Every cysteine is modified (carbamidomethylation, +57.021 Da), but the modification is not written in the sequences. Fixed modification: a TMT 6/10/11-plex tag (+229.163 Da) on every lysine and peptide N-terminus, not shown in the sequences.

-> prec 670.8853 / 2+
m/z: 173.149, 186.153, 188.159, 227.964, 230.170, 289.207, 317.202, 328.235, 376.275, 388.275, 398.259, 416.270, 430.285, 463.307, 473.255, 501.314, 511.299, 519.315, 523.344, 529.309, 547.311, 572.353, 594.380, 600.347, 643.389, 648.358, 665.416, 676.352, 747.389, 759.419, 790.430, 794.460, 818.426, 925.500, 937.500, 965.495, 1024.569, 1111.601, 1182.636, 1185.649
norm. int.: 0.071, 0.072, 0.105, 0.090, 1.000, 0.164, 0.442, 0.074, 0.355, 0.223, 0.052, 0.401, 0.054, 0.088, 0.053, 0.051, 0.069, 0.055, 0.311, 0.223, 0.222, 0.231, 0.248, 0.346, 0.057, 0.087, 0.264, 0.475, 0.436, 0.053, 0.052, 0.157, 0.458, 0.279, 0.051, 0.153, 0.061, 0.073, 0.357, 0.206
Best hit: SVMEAAFK [99%]
Mods: only the fixed ones
Mass error: -1.1 ppm
Share of listed intensity explained: 72%
Bonds covered: 7 of 7
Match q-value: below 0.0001
Precursor neutral mass: 1339.756 Da
Peak annotations: intact tag = 230.170 | a1 = 289.207 | b1 = 317.202 | y1 = 376.275 | a2 = 388.275 | b2-H2O = 398.259 | b2 = 416.270 | a3 = 519.315 | y2 = 523.344 | b3 = 547.311 | y3 = 594.380 | a4 = 648.358 | y4 = 665.416 | b4 = 676.352 | b5 = 747.389 | a6 = 790.430 | y5 = 794.460 | b6 = 818.426 | y6 = 925.500 | a7 = 937.500 | b7 = 965.495 | y7 = 1024.569

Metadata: The sample originates from Drosophila melanogaster. Sample details: material: embryos; time: 18-24 h after egg laying; extract: anti-HA immunoprecipitation; mixed conditions: BRWD3-HA IP and Oregon-R control IP, 3 replicates each. Cleavage enzyme: trypsin. The instrument was Orbitrap Fusion, and the fragmentation method was HCD.